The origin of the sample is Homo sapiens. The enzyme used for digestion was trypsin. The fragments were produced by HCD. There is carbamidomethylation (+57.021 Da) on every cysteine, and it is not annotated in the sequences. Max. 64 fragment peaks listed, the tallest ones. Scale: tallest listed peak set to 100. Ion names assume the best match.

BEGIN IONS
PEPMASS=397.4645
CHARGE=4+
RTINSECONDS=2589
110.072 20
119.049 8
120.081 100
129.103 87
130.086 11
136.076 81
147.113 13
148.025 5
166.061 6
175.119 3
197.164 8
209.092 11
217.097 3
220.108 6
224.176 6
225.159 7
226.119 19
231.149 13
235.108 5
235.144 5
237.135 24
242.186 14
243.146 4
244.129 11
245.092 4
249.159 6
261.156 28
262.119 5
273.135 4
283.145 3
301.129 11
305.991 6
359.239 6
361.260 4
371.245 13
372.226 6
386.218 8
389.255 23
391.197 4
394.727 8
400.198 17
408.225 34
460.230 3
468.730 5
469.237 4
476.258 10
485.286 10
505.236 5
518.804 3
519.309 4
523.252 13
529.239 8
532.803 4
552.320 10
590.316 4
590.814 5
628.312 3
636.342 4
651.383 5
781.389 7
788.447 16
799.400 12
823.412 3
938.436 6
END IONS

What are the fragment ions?
147.11 y1 +K, 261.16 y2 +N, 408.23 y3 +F, 523.25 y4 +D, 636.34 y5 +I, 799.40 y6 +Y, 468.73 y7²⁺ +H, 242.19 b2 +KL, 389.26 b3 +F, 552.32 b4 +Y, 651.38 b5 +V, 788.45 b6 +H, 394.73 b6²⁺, 476.26 b7²⁺ +Y, 532.80 b8²⁺ +I, 590.32 b9²⁺ +D, 129.10 y1-H2O, 130.09 y1-NH3, 243.15 y2-H2O, 244.13 y2-NH3, 391.20 y3-NH3, 505.24 y4-H2O, 781.39 y6-H2O, 224.18 b2-H2O, 225.16 b2-NH3, 371.25 b3-H2O, 372.23 b3-NH3, 386.22 b6-NH3²⁺, 361.26 a3, 237.14 int. VH, 262.12 int. FN, 273.14 int. HY-CO, 301.13 int. HY, 400.20 int. YVH, 529.24 int. HYID, 110.07 imm H, 120.08 imm F, 136.08 imm Y, 590.81 b9²⁺ iso1

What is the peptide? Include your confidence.
1. KLFYVHYIDFNK | near certain, 99%

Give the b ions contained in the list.
b2, b3, b4, b5, b6, b7, b8 and b9.

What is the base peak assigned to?
You are looking at imm F at m/z 120.081, which corresponds to the immonium ion of phenylalanine.